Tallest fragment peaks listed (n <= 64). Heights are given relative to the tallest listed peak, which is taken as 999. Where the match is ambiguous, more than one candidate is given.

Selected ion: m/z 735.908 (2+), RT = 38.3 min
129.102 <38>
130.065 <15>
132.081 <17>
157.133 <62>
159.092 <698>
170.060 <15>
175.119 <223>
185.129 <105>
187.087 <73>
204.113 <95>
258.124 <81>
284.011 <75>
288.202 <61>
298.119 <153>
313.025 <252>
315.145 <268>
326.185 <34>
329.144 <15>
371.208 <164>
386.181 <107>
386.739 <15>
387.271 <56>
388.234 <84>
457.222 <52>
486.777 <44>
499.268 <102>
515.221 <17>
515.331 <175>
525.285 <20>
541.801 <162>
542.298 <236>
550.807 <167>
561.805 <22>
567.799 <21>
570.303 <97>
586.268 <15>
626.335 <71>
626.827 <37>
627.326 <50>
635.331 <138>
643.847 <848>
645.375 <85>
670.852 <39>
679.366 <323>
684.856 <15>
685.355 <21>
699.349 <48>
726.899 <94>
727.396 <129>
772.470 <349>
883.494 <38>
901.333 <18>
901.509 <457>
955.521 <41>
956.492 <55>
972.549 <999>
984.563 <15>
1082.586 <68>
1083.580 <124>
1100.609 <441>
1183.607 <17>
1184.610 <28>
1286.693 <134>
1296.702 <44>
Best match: LAWQAEKEQVIR, almost certain
Elemental formula: C66H107N19O19
Bond coverage: 10 of 11
Observed mass: 1469.801 Da
Interpreted peaks: {"972.549": "y8", "643.847": "y10(2+)", "159.092": "Imm-W", "901.509": "y7", "1100.609": "y9", "772.470": "y6", "679.366": "y11(2+)", "315.145": "int WQ", "542.298": "y9-17(2+)", "175.119": "y1", "515.331": "y4", "550.807": "y9(2+)", "371.208": "b3", "541.801": "y9-18(2+)", "635.331": "y10-17(2+)", "1286.693": "y10", "727.396": "precursor-17(2+)", "1083.580": "y9-17", "386.181": "int AWQ", "185.129": "b2", "499.268": "b4", "570.303": "b5", "726.899": "precursor-18(2+)", "258.124": "int AW", "1082.586": "y9-18", "157.133": "a2", "288.202": "y2", "387.271": "y3", "956.492": "b8", "457.222": "int AWQA", "699.349": "b6", "486.777": "y8(2+)", "1296.702": "b11", "955.521": "y8-17", "670.852": "y11-17(2+)", "883.494": "y7-18", "1183.607": "b10", "386.739": "y6(2+)", "329.144": "int QAE"}

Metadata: Sample organism: Homo sapiens. Enzyme used for proteolysis: trypsin. Dissociation method: HCD.